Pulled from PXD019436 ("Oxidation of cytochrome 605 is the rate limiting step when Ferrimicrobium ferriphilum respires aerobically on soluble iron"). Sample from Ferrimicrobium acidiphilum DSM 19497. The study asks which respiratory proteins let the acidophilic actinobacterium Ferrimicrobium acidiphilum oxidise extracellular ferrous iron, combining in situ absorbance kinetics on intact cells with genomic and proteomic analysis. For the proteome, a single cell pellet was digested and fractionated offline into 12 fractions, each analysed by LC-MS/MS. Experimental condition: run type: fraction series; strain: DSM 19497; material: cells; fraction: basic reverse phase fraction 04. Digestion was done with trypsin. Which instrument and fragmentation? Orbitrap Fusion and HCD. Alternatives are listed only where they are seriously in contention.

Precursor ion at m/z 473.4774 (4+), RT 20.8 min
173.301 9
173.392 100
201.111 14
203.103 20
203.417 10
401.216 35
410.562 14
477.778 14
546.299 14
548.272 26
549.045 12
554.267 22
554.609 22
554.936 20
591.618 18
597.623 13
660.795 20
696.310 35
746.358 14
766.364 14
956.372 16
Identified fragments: 401.22 = y3 +PER, 201.11 = y3^2, 956.37 = b8, 660.80 = b12^2, 696.31 = b13^2 +A
Candidate: RTEEDGMHHLGGAVPER
Est. probability: 0.55
Measured neutral mass: 1889.880 Da